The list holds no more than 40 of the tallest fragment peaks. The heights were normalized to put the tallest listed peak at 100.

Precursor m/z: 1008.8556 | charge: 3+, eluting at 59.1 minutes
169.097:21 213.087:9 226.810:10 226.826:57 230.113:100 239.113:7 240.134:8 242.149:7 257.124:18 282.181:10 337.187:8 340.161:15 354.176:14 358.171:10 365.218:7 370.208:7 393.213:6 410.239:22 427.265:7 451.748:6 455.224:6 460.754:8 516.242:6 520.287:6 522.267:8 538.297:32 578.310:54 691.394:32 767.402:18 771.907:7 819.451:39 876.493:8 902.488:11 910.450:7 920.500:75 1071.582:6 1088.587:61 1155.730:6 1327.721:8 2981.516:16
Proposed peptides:
- (tmtpro)-SADIQTPAPAANTSISATQQPAIQQPN: highly likely
Modifications: a TMTpro tag on the N-terminus | Chemical formula: C122[13C]7H211N35[15N]2O46 | Calculated mass: 3023.5484 Da | Precursor error: -1.1 ppm | Matched intensity: 77% | Cleavages seen: 9 of 26 | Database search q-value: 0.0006 | Observed mass: 3023.545 Da | Specificity: one end was not made by the enzyme
Matched peaks: {"y2": 230.113, "y3": 358.171, "y7": 767.402, "b3": 578.310, "b4": 691.394, "b5": 819.451, "b6": 920.500, "b8": 1088.587, "b11": 1327.721, "y2-17": 213.087, "y3-18": 340.161, "b6-18": 902.488, "int(PA)": 169.097, "int(APA)": 240.134, "int(IQ)": 242.149, "int(QQ)": 257.124, "int(PAI)": 282.181, "int(PAPA)": 337.187, "int(QQP)": 354.176, "int(IQQ)": 370.208, "int(QPAI)": 410.239, "int(TQQP)": 455.224, "int(PAPAAN)": 522.267, "int(PAIQQ)": 538.297}

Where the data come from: Proteins were digested with trypsin. Source instrument: Orbitrap Fusion Lumos.